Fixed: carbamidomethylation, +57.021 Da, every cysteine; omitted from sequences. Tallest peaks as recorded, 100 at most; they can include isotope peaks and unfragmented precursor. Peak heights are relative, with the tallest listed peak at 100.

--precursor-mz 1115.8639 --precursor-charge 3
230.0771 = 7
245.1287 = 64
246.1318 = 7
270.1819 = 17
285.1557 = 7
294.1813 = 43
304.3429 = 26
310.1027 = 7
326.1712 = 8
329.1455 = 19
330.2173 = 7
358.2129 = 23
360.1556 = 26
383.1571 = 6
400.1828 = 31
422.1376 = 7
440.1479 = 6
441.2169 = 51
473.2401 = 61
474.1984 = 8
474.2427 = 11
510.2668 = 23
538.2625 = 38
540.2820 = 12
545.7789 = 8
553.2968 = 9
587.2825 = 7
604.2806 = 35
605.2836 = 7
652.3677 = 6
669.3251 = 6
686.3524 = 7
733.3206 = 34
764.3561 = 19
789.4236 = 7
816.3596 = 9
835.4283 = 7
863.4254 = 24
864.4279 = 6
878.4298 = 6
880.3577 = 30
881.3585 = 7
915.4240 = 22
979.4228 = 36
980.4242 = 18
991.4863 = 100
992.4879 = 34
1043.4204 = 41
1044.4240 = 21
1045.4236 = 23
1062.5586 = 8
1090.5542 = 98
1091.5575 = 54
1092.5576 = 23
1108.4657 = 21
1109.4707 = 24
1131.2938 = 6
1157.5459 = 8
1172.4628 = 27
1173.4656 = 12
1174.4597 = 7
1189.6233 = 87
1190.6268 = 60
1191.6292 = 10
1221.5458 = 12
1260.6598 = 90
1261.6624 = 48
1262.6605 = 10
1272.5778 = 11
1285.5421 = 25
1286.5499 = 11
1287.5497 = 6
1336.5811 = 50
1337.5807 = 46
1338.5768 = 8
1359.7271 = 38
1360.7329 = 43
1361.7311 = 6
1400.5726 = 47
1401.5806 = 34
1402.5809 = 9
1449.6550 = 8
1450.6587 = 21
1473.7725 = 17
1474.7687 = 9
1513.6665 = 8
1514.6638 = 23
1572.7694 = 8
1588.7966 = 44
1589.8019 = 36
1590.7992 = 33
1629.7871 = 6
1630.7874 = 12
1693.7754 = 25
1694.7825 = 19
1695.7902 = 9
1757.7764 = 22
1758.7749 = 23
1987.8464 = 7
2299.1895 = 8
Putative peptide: ASLEHPEVQVVAVNDPFIDLEYM(ox)EYM(ox)FK
Estimated confidence: confident
Mods: oxidation on M23 and oxidation on M26 | Monoisotopic mass: 3344.5621 Da | Error: +2.3 ppm
Ion assignments:
230.0771  ND internal
245.1287  PF internal
246.1318  PF internal iso1
270.1819  VVA internal
285.1557  AVN internal
294.1813  y2
326.1712  PEV internal
329.1455  VND internal
358.2129  PFI internal
360.1556  DPF internal
400.1828  AVND internal
422.1376  EYM(ox)-18 internal
440.1479  EYM(ox) internal
441.2169  y3
473.2401  DPFI internal
474.1984  NDPF internal
474.2427  DPFI internal iso1
510.2668  a5
538.2625  b5
540.2820  y4-64
545.7789  b10^2+
553.2968  PEVQV internal
604.2806  y4
605.2836  y4 iso1
652.3677  PEVQVV internal
669.3251  y5-64
733.3206  y5
764.3561  b7
816.3596  y6-64
835.4283  a8
863.4254  b8
864.4279  b8 iso1
880.3577  y6
881.3585  y6 iso1
979.4228  y7-64
980.4242  y7-64 iso1
991.4863  b9
992.4879  b9 iso1
1043.4204  y7
1044.4240  y7 iso1
1045.4236  y7 iso2
1062.5586  a10
1090.5542  b10
1091.5575  b10 iso1
1092.5576  b10 iso2
1108.4657  y8-64
1109.4707  y8-64 iso1
1172.4628  y8
1173.4656  y8 iso1
1174.4597  y8 iso2
1189.6233  b11
1190.6268  b11 iso1
1191.6292  b11 iso2
1221.5458  y9-64
1260.6598  b12
1261.6624  b12 iso1
1262.6605  b12 iso2
1285.5421  y9
1286.5499  y9 iso1
1287.5497  y9 iso2
1336.5811  y10-64
1337.5807  y10-64 iso1
1338.5768  y10-64 iso2
1359.7271  b13
1360.7329  b13 iso1
1361.7311  b13 iso2
1400.5726  y10
1401.5806  y10 iso1
1402.5809  y10 iso2
1449.6550  y11-64
1473.7725  b14
1474.7687  b14 iso1
1513.6665  y11
1588.7966  b15
1589.8019  b15 iso1
1590.7992  b15 iso2
1693.7754  y13-64
1694.7825  y13-64 iso1
1695.7902  y13-64 iso2
1757.7764  y13
1758.7749  y13 iso1

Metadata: The protease used was trypsin. For these measurements the instrument was Q Exactive.